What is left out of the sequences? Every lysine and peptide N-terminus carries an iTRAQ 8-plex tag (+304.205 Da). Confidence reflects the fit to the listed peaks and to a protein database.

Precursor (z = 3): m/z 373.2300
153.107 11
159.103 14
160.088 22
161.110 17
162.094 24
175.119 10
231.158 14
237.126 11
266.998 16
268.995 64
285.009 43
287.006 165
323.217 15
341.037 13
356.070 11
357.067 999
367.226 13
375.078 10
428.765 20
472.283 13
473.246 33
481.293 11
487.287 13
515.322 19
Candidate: RALPNSR (probable)
PTMs: only the fixed ones | Molecular formula: C40[13C]7H84N17[15N]O13 | Monoisotopic mass: 1116.6670 Da | Precursor error: +1.0 ppm | Share of listed intensity explained: 9% | Bond coverage: 4 of 6 | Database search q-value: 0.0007 | Source protein: ATP-dependent Clp protease proteolytic subunit (PTTT1_LOCUS34714, A0A8J9X4G3) | Location: 46-52 | Observed mass: 1116.668 Da | Stretches of unproven order: A2-L3, P4-N5
Matched peaks:
y1: 175.119
y4: 473.246
y4 2+: 237.126
b1 2+: 231.158
b3 2+: 323.217
b5 2+: 428.765
b6 2+: 472.283
b2-NH3: 515.322
precursor-H2O 3+: 367.226

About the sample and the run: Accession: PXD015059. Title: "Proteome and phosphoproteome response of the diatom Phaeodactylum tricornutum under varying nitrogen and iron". The sample material stems from Phaeodactylum tricornutum. Sample details: material: cells. Protease for the digest: trypsin. The instrument was LTQ Orbitrap Velos.